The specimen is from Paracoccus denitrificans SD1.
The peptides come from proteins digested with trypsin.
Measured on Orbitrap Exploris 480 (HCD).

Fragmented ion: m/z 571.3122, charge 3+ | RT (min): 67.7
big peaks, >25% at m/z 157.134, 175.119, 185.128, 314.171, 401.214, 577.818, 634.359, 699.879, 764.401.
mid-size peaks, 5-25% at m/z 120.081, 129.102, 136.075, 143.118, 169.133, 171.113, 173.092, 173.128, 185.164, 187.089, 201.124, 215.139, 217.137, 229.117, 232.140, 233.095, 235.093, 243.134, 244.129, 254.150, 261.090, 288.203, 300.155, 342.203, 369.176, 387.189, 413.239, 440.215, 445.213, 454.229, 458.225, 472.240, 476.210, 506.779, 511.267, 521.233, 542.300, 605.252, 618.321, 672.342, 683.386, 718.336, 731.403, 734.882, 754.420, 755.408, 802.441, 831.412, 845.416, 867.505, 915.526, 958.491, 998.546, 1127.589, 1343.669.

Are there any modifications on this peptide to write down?
No reportable modification.

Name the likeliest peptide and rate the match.
ALEMLAAVQIRDPER
Match probability: 99%

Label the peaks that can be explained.
m/z 175.119: y1 +R
m/z 401.214: y3 +PE
m/z 672.342: y5 +RD
m/z 506.779: y8++ +VQI
m/z 542.300: y9++ +A
m/z 577.818: y10++ +A
m/z 634.359: y11++ +L
m/z 699.879: y12++ +M
m/z 764.401: y13++ +E
m/z 185.128: b2 +AL
m/z 314.171: b3 +E
m/z 445.213: b4 +M
m/z 157.134: a2
m/z 143.118: internal AV-CO
m/z 171.113: internal AV
m/z 215.139: internal LE-CO
m/z 233.095: internal EM-CO
m/z 243.134: internal LE
m/z 261.090: internal EM